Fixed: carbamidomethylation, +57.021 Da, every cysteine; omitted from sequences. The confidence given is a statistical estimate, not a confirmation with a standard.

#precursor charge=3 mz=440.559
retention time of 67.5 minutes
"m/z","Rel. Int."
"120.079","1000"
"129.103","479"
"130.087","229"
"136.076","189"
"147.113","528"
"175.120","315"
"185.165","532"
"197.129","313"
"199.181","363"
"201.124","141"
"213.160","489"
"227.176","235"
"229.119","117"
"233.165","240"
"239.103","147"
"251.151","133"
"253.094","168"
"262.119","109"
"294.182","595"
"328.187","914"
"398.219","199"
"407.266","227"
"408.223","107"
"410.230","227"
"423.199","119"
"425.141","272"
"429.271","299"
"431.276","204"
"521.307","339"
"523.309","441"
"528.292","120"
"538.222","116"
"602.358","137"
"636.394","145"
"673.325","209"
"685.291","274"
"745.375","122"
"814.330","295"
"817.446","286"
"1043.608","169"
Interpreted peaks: 120.079 immonium F | 129.103 y1-H2O | 130.087 y1-NH3 | 147.113 y1 | 233.165 a2 | 294.182 y2 | 398.219 b3 | 407.266 y3 | 423.199 internal LHDG | 425.141 internal HDGD | 685.291 b6 | 814.330 b7
Call: FLHDGDEVIFK
How sure: very high, 99%
Modified residues: none | Theoretical neutral mass: 1318.6558 Da | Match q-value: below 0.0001 | Protein: Fumarylacetoacetase (g.19006, A0A1B6GHF3) | Protein positions: 381-391 | Observed mass: 1318.655 Da | Order taken from the database: F1-H3, D4-D6

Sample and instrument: Experimental condition: organism: Cuerna striata; material: spermatostyles (pooled from several males); extract: SDS-PAGE gel slice, in-gel tryptic digest; fraction: gel slice 3. Proteolysis: trypsin. The instrument was Orbitrap Fusion Lumos.